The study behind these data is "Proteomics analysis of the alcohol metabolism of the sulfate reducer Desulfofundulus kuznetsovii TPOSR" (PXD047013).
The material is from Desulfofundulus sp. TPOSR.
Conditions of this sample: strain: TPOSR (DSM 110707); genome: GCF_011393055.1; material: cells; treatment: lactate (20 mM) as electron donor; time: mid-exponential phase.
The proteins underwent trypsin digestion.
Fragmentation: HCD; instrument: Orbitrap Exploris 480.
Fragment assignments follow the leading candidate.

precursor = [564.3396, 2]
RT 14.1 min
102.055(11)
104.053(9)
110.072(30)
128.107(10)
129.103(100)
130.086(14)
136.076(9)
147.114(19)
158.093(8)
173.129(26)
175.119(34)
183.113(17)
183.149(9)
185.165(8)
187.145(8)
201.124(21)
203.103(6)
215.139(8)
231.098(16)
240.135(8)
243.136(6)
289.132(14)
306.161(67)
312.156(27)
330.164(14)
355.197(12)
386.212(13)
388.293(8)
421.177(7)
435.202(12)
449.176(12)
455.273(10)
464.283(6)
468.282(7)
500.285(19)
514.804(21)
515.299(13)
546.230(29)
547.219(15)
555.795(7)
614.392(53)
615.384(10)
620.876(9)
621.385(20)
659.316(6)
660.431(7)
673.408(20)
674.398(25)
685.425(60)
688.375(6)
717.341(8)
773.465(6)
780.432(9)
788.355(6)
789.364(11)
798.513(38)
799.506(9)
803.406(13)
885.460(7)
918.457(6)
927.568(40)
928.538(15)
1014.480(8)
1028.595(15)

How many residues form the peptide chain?
Length: 10 residues.

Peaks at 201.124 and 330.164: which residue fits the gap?
The residue matching the gap of 129.040 is glutamate (E), residue mass 129.043.

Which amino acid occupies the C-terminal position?
That is lysine (K).

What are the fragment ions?
102.055: imm(E) | 129.103: y1-H2O | 130.086: y1-NH3 | 147.114: y1 | 173.129: a2 | 183.113: b2-H2O | 201.124: b2 | 312.156: b3-H2O | 330.164: b3 | 355.197: PEK internal | 388.293: y3 | 455.273: y8-H2O 2+ | 464.283: y8 2+ | 468.282: PEKL internal | 514.804: y9 2+ | 614.392: y5 | 685.425: y6 | 798.513: y7 | 927.568: y8 | 1028.595: y9

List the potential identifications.
- VTEIAPEKLK - 99%

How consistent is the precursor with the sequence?
Theory gives m/z 564.3372; the error is then +4.3 ppm.

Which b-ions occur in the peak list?
b2 and b3.

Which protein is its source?
YkgJ family cysteine cluster protein (SAMN02745219_00242, A0A1M6AQW7, Desulfofundulus thermosubterraneus), residues 2 to 11.